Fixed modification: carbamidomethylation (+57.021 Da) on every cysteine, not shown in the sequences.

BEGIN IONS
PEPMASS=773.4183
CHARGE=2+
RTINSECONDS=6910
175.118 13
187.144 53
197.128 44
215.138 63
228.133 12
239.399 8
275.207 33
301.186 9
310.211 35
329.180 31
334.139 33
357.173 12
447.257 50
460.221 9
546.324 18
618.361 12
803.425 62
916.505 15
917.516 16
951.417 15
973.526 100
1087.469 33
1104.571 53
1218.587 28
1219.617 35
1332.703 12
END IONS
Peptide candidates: {"ITLNMGLGEAVGDKK": "very strong, 99%"}
Modifications: none; Chemical formula: C66H116N18O22S; Theoretical neutral mass: 1544.8232 Da; Matched intensity: 74%; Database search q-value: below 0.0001; Order not fixed by the main ion series: I1-T2, L3-N4, G8-A10, G12-D13
Peak identities: a2 = 187.14, b2-H2O = 197.13, b2 = 215.14, internal-LN = 228.13, y2 = 275.21, b3-H2O = 310.21, internal-TLN = 329.18, y4 = 447.26, internal-TLNM = 460.22, y5 = 546.32, y8 = 803.43, y9 = 916.51, y9+i = 917.52, y10 = 973.53, y11 = 1104.57

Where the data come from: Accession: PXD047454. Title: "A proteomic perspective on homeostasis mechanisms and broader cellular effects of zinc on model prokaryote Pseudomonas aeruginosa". The material is from Pseudomonas aeruginosa PAO1. Cell pellets lysed in HEPES/SDS, benzonase, DTT/iodoacetamide, magnetic bead (SP3-like) clean-up, trypsin digestion; C18 nanoLC 240-min gradient on Q Exactive, DDA top10 and DIA 24 m/z windows. Sample conditions: material: cells; medium: M9 minimal medium; time: 16 h (mid-log phase). Digestion was done with trypsin. The spectra were recorded on Q Exactive.